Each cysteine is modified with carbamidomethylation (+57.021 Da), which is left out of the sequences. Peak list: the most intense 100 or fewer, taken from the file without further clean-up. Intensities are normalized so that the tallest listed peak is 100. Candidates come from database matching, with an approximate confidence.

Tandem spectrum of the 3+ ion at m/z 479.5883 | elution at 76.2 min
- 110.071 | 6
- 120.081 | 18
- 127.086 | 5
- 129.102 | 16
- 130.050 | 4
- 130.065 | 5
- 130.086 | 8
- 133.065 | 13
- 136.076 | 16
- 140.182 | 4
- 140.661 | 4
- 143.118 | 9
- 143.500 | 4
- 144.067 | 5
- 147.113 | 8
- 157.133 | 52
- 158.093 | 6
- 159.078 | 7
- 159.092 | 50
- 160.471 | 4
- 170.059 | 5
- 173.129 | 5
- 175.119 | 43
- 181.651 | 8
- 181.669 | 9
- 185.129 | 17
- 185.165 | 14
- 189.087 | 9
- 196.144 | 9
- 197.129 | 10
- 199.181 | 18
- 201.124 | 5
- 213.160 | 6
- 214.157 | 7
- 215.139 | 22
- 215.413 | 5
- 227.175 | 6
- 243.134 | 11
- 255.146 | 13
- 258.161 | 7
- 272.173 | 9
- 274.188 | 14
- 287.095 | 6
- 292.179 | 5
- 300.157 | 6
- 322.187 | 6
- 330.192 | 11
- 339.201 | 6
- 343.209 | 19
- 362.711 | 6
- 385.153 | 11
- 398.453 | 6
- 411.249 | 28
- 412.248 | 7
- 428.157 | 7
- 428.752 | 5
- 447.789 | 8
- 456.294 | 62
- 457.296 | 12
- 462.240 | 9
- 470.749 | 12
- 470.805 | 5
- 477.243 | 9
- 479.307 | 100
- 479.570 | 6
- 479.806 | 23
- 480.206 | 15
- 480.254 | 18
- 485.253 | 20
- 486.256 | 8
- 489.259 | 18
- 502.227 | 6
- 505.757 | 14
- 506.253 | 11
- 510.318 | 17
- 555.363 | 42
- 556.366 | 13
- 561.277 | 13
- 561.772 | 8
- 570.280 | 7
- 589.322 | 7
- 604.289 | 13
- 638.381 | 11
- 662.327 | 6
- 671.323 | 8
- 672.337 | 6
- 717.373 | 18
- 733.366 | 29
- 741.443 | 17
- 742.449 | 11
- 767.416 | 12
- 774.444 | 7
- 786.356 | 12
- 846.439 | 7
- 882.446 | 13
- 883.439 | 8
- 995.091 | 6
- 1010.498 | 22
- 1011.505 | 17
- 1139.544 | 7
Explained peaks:
110.07 immonium H
157.13 a2
158.09 y1-NH3
175.12 y1
185.13 b2
274.19 y2
300.16 int(LEG)
411.25 y3
477.24 y8^2
505.76 y9^2
506.25 y9^2 13C
510.32 y4
561.28 y10-H2O^2
570.28 y10^2
638.38 y5
767.42 y6
882.45 y7
1010.50 y9
1011.51 y9 13C
1139.54 y10
Candidates:
  AILEGADEQVHVR, near certain
Modifications: none | Elemental formula: C61H101N19O21 | Species: Mycobacterium tuberculosis | Order not fixed by the main ion series: A1-I2

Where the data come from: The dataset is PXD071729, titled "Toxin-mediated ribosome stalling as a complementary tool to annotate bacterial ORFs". The biological material was derived from Mycobacterium tuberculosis H37Rv. Enzyme: trypsin. The instrument in this experiment was Orbitrap Eclipse.